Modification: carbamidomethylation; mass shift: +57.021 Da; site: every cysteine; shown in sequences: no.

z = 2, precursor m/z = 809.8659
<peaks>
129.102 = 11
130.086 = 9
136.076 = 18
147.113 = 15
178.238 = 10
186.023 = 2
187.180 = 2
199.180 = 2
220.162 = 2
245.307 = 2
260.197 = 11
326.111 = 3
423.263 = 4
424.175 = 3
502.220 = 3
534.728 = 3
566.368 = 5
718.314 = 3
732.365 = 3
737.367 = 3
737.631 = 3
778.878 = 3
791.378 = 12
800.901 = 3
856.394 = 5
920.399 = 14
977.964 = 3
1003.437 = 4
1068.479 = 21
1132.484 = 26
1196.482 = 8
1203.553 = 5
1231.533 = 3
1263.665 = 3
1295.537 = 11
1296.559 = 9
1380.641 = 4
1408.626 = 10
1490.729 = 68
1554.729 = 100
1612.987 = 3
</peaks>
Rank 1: GM(+15.99)LREDAMM(+15.99)EYLK, moderate; alternatively GMLREDAM(+15.99)M(+15.99)EYLK, very low
The fragments leave the site open.
Identified fragments (best match): 147.113 (y1), 260.197 (y2), 423.263 (y3), 718.314 (b6), 920.399 (b8), 1196.482 (b10), 129.102 (y1-H2O), 130.086 (y1-NH3), 856.394 (b8-CH4SO), 1003.437 (b9-CH4SO), 1132.484 (b10-CH4SO), 1295.537 (b11-CH4SO), 1408.626 (b12-CH4SO), 136.076 (imm(Y))

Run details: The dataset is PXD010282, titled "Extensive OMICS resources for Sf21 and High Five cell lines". Species in the dataset: Spodoptera frugiperda and Trichoplusia ni. Sample conditions: strain: High Five; material: cells; extract: tryptic peptides, high pH reversed-phase prefractionated; method: MaxQuant Andromeda peak list, HCD FTMS. For digestion, trypsin was used. Fragment m/z values are singly charged equivalents where a charge could be assigned, and as recorded otherwise.